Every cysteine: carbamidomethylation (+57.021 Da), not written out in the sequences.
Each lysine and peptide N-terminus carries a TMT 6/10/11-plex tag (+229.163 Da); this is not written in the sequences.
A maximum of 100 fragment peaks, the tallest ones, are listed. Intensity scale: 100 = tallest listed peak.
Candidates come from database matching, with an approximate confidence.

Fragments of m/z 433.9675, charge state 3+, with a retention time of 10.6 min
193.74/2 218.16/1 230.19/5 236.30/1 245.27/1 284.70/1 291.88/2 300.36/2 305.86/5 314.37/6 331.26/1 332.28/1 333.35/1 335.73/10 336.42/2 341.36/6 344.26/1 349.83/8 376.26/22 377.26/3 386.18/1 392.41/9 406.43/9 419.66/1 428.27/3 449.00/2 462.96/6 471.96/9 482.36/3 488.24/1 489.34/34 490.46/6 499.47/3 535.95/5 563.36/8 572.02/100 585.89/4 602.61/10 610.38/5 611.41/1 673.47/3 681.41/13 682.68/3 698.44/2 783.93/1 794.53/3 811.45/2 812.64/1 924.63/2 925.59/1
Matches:
  RIQALLK (prob. 0.65)
  RLQALLK (prob. 0.30)
  RLQAIIK (prob. 0.05)
Measured neutral mass: 1298.881 Da
Fragment matches for the first candidate:
314.37 → b3²⁺
349.83 → b4²⁺
376.26 → y1
377.26 → y1 M+1
392.41 → y5-H2O²⁺
406.43 → b5²⁺
462.96 → b6²⁺
482.36 → b2-NH3
489.34 → y2
490.46 → y2 M+1
499.47 → b2
602.61 → y3
610.38 → b3-NH3
611.41 → b3-NH3 M+1
673.47 → y4
681.41 → b4-NH3
698.44 → b4
794.53 → b5-NH3
811.45 → b5
812.64 → b5 M+1
924.63 → b6
925.59 → b6 M+1

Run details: The specimen is from Homo sapiens. Sample details: material: cell line lysate. Digestion: trypsin. The mass spectrometer used was Orbitrap Fusion, with CID as the fragmentation method. Fragment m/z values are accurate only to about 0.5.